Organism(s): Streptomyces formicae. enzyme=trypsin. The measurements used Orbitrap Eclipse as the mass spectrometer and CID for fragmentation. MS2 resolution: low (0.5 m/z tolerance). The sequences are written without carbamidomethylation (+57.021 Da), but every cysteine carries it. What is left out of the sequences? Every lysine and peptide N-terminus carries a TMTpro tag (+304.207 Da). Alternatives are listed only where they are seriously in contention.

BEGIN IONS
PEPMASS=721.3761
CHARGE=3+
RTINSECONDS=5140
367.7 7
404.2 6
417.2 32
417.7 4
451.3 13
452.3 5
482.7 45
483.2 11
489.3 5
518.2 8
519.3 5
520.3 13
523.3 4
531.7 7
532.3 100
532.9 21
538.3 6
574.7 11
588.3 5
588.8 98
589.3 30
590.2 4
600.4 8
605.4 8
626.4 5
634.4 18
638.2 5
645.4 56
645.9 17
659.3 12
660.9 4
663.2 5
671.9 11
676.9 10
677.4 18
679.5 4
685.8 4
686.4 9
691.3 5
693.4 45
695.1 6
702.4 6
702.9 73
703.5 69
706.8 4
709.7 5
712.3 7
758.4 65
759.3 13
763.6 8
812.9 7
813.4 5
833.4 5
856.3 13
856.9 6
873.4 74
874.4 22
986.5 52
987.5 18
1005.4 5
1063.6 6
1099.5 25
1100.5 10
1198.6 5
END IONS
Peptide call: HYEVMVILDPDLEER
Conf.: almost certain, 99%
Other contenders: nothing close
Theoretical neutral mass: 2161.1050 Da | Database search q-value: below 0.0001 | Measured neutral mass: 2161.106 Da
Peak assignments: b3^2 (367.7) | b4^2 (417.2) | b5^2 (482.7) | b6^2 (532.3) | b7^2 (588.8) | b2 (605.4) | b8^2 (645.4) | b9^2 (702.9) | y6 (758.4) | y6 isotope (759.3) | b4 (833.4) | y7-NH3 or b12-H2O^2 (856.3) | y7 (873.4) | y7 isotope (874.4) | y8 (986.5) | y8 isotope (987.5) | b6 (1063.6) | y9 (1099.5) | y9 isotope (1100.5) | y10 (1198.6)